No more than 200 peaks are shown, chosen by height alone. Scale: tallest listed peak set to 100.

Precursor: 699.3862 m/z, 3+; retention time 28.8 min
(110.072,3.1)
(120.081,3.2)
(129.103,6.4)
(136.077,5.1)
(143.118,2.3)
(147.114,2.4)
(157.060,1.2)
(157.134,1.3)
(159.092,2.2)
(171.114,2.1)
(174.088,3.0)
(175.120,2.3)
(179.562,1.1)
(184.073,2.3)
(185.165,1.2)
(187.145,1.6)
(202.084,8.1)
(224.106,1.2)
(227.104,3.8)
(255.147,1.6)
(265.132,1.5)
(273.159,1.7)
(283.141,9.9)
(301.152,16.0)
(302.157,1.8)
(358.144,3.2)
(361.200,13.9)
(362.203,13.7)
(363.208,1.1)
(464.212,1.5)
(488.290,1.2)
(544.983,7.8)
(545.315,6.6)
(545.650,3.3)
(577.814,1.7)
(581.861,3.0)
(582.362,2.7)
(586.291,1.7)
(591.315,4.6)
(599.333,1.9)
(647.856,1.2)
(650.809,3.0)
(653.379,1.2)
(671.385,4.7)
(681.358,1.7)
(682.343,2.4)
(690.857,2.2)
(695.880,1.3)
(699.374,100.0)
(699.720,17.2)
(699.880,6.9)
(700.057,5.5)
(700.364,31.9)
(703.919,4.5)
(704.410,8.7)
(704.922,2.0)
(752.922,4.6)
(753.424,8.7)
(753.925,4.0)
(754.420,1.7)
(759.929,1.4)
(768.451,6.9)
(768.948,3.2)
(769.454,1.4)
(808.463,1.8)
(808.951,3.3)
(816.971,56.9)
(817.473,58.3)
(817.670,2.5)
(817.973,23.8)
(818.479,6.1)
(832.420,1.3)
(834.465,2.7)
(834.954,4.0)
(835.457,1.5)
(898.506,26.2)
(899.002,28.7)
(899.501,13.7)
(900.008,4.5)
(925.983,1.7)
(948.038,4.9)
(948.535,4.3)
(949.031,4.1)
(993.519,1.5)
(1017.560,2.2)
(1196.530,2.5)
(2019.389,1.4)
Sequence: NSVYPEMLPEALRPVRPK, good
Modifications: none | Cleavages seen: 7 of 17 | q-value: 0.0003
Marked peaks: 129.10: y(1)-H2O+ | 136.08: immonium Y | 147.11: y(1)+ | 174.09: a(2)+ | 184.07: b(2)-H2O+ | 202.08: b(2)+ | 227.10: int. PE | 273.16: a(3)+ | 283.14: b(3)-H2O+ | 301.15: b(3)+ | 302.16: b(3)+ iso1 | 358.14: int. PEM | 464.21: b(4)+ | 581.86: y(10)++ | 582.36: y(10)++ iso1 | 703.92: y(12)++ | 759.93: y(13)-NH3++ | 768.45: y(13)++ | 768.95: y(13)++ iso1 | 769.45: y(13)++ iso2 | 808.46: y(14)-NH3++ | 816.97: y(14)++ | 817.47: y(14)++ iso1 | 817.97: y(14)++ iso2 | 818.48: y(14)++ iso3 | 898.51: y(15)++ | 899.00: y(15)++ iso1 | 899.50: y(15)++ iso2 | 900.01: y(15)++ iso3 | 948.04: y(16)++ | 948.54: y(16)++ iso1 | 949.03: y(16)++ iso2

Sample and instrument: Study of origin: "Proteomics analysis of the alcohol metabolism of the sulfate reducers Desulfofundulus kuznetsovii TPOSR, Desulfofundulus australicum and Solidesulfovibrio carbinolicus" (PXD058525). Sample details: material: cells; genotype: wild type; treatment: electron donor: methanol; dose: 20 mM; medium: sulfate basal medium with cobalt and vitamin B12; time: mid-exponential phase. The proteins were cleaved with trypsin. Run on Orbitrap Exploris 480, fragmented with HCD.